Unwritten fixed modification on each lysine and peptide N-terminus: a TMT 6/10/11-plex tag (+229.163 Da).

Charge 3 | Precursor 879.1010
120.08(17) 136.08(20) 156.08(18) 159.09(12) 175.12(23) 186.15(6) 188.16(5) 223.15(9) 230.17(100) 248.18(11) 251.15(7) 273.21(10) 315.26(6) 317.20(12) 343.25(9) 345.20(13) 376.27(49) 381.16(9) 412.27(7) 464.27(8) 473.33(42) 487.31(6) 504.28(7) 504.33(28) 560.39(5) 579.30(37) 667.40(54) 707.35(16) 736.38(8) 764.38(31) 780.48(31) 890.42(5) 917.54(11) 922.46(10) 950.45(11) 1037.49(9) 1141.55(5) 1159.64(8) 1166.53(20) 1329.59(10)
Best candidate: SFDQGWSEYFGGQHLYQK
Probability: 0.99
Theoretical neutral mass: 2634.2909 Da; Precursor error: -3.7 ppm; Share of listed intensity explained: 74%; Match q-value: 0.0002; Precursor neutral mass: 2634.281 Da
Interpreted peaks: 120.08: immonium F | 136.08: immonium Y | 159.09: immonium W | 223.15: int HL-CO | 230.17: whole tag | 251.15: int HL | 317.20: b1 | 376.27: y1 | 464.27: b2 | 487.31: y2-NH3 | 504.33: y2 | 579.30: b3 | 667.40: y3 | 707.35: b4 | 736.38: a5 | 764.38: b5 | 780.48: y4 | 917.54: y5 | 922.46: a6 | 950.45: b6 | 1037.49: b7 | 1159.64: y8 | 1166.53: b8 | 1329.59: b9

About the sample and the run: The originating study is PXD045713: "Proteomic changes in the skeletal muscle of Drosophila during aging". The specimen is from Drosophila melanogaster. Recorded for this sample: run type: fraction series; strain: w1118; material: thorax (skeletal muscle), male; mixed conditions: age 1 week and 8 weeks; fraction: 1. The protease here was trypsin. Fragment spectra were generated by HCD and measured on Orbitrap Fusion.